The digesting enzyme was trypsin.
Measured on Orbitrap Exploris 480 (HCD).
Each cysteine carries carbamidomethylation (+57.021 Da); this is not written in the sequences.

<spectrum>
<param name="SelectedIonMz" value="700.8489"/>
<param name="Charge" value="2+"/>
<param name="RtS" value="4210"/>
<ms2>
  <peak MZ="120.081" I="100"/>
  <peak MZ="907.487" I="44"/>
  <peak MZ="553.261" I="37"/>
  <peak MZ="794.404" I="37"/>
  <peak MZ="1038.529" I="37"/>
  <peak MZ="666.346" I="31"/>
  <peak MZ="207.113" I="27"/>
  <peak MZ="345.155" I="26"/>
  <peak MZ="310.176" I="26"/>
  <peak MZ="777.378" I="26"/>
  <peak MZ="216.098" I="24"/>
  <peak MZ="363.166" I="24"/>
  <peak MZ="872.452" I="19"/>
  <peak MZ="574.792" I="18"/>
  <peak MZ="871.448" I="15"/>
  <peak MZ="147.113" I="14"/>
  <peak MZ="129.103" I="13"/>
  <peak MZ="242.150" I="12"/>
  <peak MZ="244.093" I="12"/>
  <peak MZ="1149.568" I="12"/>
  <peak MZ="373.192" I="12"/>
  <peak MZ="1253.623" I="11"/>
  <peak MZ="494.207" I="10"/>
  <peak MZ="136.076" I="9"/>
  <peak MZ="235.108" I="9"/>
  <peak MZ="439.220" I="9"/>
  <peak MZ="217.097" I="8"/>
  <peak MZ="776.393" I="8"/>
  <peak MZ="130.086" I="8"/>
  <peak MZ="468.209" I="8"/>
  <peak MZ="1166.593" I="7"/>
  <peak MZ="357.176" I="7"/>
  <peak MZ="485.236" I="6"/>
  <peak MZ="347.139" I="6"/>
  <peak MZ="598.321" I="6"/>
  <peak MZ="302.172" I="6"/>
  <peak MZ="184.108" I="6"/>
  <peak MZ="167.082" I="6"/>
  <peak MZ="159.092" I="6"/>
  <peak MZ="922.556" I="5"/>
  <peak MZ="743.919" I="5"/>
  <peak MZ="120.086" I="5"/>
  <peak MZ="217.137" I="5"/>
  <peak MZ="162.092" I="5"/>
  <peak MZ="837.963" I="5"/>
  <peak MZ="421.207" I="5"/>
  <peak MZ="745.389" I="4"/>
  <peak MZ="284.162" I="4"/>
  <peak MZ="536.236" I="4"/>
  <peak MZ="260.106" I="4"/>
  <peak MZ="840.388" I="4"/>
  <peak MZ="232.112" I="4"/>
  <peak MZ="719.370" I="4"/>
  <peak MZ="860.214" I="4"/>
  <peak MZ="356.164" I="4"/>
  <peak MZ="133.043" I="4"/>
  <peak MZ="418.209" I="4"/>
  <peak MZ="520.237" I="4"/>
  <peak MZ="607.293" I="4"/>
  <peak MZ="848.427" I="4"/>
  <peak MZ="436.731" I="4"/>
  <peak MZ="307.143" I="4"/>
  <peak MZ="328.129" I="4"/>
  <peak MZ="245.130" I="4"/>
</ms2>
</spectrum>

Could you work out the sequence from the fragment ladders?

Precursor: m/z 700.8489; charge: 2+; neutral mass: 1399.683 Da.

Reading from the C-terminal end, the y series starts at water plus a proton (19.018):
y1 147.113: +128.095 = K
y2 310.176: +163.063 = Y
y3 439.220: +129.044 = E
y4 553.261: +114.041 = N
y5 666.346: +113.085 = L/I
y6 794.404: +128.058 = Q
y7 907.487: +113.083 = L/I
y8 1038.529: +131.042 = M
y9 1166.593: +128.064 = Q
y10 1253.623: +87.030 = S
Between the last y ion and the whole peptide (MH+): 147.07 = F

b series, reading in from the N-terminus, initial value a proton (1.007):
b2 235.108: +234.101 = tentatively A + Y, or F + S, or H + P, order unknown
b3 363.166: +128.058 = Q
b4 494.207: +131.041 = M
b5 607.293: +113.086 = L/I
b7 848.427: +241.134 = tentatively L/I + Q, order unknown

The peptide that matches is FSQMIQINEYK, with a calculated mass of 1399.681 Da. Caveat: nothing in these steps tells L from I.

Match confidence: 99%
Marked peaks:
Imm-F: 120.081
y1-H2O+: 129.103
y1-NH3+: 130.086
Imm-Y: 136.076
y1+: 147.113
a2+: 207.113
internal-SQ: 216.098
b2-H2O+: 217.097
internal-MI-CO: 217.137
internal-QM-CO: 232.112
b2+: 235.108
internal-IQ: 242.150
internal-NE: 244.093
internal-MI: 245.130
internal-QM: 260.106
y2+: 310.176
b3-H2O+: 345.155
internal-SQM: 347.139
internal-INE: 357.176
b3+: 363.166
internal-QMI: 373.192
y3-H2O+: 421.207
y3+: 439.220
internal-QINE: 485.236
b4+: 494.207
internal-INEY: 520.237
y4-NH3+: 536.236
y4+: 553.261
y9-H2O++: 574.792
b5+: 607.293
y5+: 666.346
y6-H2O+: 776.393
y6-NH3+: 777.378
y6+: 794.404
b7+: 848.427
y7+: 907.487
y8+: 1038.529
y9-NH3+: 1149.568
y9+: 1166.593
y10+: 1253.623